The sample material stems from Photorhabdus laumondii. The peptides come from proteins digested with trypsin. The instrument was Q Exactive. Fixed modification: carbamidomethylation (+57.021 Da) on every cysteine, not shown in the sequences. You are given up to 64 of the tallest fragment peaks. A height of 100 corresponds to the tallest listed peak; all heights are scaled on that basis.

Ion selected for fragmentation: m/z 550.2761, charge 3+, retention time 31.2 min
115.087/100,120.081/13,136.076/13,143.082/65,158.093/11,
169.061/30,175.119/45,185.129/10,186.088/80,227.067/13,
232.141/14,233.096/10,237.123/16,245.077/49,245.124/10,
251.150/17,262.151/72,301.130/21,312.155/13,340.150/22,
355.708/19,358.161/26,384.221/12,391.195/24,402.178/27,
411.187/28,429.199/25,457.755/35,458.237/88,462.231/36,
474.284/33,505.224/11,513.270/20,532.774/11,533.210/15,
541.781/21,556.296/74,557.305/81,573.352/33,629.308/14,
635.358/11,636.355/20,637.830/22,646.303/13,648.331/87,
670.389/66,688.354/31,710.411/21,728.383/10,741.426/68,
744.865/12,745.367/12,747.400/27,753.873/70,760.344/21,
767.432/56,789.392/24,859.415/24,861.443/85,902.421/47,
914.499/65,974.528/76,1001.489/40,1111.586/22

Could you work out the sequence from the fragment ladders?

The 3+ precursor at m/z 550.2761 corresponds to a neutral mass of 1647.806 Da.

y ions, from the C-terminus, starting at water plus a proton (19.018):
y1 175.119: +156.101 = R
y2 262.151: +87.032 = S
y3 391.195: +129.044 = E
y4 462.231: +71.036 = A
y6 648.331: +186.100 = a gap that could be S + V
y7 747.400: +99.069 = V
y8 861.443: +114.043 = N
y9 974.528: +113.085 = L/I
y10 1111.586: +137.058 = H
Mass difference, last y ion to MH+: 537.23 = a gap that this step does not resolve

The b-ion series, read from the N-terminus, with a start of 1.007 (one proton):
b2 143.082: +142.075 = a gap consistent with A + A
b(n) 902.421: +759.339 = a gap that this step does not resolve
b(n) 1001.489: +99.068 = V

Joining the ladders at b 143.082 and y 1111.586: 395.15 = a gap that this step does not resolve

Putting the steps together: [gap 142.075][gap 395.15]HLNV[gap 186.100]AESR. This is not a full sequence. Mass does not tell L from I, so L stands for either.

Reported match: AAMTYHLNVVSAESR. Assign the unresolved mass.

142.075 Da is AA, whose residues add up to 142.074.
395.15 Da is MTY, whose residues add up to 395.151.
186.100 Da is VS, whose residues add up to 186.100.
Calculated mass 1647.804 Da; observed 1647.806 Da.

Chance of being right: 0.99
Annotated peaks:
- a2, 115.087
- imm. Y, 136.076
- b2, 143.082
- y1-NH3, 158.093
- y1, 175.119
- int. MT, 233.096
- y2-NH3, 245.124
- int. HL, 251.150
- y2, 262.151
- int. YH, 301.130
- y3, 391.195
- int. TYH, 402.178
- y4, 462.231
- b10-H2O 2+, 541.781
- y10 2+, 556.296
- y11 2+, 637.830
- y6, 648.331
- y12 2+, 688.354
- y13-H2O 2+, 744.865
- y13-NH3 2+, 745.367
- y7, 747.400
- y13 2+, 753.873
- y14 2+, 789.392
- y8, 861.443
- b8, 902.421
- y9, 974.528
- b9, 1001.489
- y10, 1111.586
Probably mixed in: GQFGHVWLR [z=2] - b2 186.088, y3 474.284, y4 573.352, y5 710.411, y6 767.432, y7 914.499